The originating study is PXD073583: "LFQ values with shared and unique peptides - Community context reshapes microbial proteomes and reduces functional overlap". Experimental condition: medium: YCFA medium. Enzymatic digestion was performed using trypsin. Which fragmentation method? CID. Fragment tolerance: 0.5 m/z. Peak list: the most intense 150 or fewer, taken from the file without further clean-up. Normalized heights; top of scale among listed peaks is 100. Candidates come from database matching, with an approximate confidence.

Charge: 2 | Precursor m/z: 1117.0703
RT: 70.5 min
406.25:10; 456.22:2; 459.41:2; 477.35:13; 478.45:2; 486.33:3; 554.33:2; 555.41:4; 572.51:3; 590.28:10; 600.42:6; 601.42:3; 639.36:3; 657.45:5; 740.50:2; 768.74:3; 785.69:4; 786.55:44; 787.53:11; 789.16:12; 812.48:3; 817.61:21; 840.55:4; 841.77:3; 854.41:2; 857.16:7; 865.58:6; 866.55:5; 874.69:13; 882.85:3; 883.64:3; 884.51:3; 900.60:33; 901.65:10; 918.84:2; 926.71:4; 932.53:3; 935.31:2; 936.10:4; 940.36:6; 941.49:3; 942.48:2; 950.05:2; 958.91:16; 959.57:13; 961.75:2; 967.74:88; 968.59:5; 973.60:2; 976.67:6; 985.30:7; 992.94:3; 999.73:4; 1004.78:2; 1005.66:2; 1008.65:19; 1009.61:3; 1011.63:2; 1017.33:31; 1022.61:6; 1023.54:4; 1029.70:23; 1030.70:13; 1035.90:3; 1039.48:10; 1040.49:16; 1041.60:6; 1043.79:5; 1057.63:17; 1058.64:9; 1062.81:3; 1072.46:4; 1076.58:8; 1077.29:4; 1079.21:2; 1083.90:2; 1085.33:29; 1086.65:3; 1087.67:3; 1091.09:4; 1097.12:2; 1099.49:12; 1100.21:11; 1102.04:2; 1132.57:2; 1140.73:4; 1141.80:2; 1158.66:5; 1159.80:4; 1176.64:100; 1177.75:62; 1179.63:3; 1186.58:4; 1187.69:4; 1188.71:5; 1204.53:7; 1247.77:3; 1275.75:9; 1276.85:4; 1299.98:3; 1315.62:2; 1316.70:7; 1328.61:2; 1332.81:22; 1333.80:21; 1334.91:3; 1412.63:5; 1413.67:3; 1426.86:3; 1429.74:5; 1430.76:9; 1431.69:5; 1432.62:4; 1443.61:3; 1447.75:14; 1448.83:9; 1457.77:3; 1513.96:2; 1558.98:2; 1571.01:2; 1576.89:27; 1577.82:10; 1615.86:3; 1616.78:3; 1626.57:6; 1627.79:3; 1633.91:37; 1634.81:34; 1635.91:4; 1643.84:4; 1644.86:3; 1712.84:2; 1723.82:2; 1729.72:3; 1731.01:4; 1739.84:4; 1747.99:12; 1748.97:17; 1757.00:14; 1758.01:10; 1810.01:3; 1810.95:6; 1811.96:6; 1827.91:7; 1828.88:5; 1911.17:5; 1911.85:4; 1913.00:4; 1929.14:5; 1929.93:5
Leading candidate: TVVWNGPM(ox)GVFENPVLATGTK (0.99)
PTMs: oxidation on M8
Precursor error: +0.5 ppm
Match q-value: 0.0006
Source protein: Phosphoglycerate kinase (pgk, A0A1M6EF15)
Marked peaks: y4 = 406.25; y5-H2O = 459.41; y5 = 477.35; y5 iso1 = 478.45; b4 = 486.33; b5 = 600.42; b5 iso1 = 601.42; b6-H2O = 639.36; b6 = 657.45; y8 = 786.55; y8 iso1 = 787.53; y15^2 = 789.16; y16^2 = 817.61; y17^2 = 874.69; b8-NH3 = 884.51; y9 = 900.60; y18^2 = 967.74; y10-H2O = 1011.63; y19^2 = 1017.33; y10 = 1029.70; y10 iso1 = 1030.70; b10-NH3 = 1040.49; b10-NH3 iso1 = 1041.60; b10 = 1057.63; b10 iso1 = 1058.64; y11-H2O = 1158.66; y11-H2O iso1 = 1159.80; y11 = 1176.64; y11 iso1 = 1177.75; b11-H2O = 1186.58; b11-NH3 = 1187.69; y12 = 1275.75; y12 iso1 = 1276.85; b12-H2O = 1315.62; b12-NH3 = 1316.70; y13 = 1332.81; b13-H2O = 1429.74; b13-NH3 = 1430.76; b13-NH3 iso1 = 1431.69; b13 = 1447.75; b13 iso1 = 1448.83; y15-H2O = 1558.98; y15 = 1576.89; y15 iso1 = 1577.82; y16 = 1633.91; y16 iso1 = 1634.81; b15 = 1643.84; b15 iso1 = 1644.86; y17-NH3 = 1731.01; b16-NH3 = 1739.84; y17 = 1747.99; b16 = 1757.00; b16 iso1 = 1758.01; b17-H2O = 1810.01; b17-NH3 = 1810.95; b17-NH3 iso1 = 1811.96; b17 = 1827.91; b17 iso1 = 1828.88; b18 = 1929.14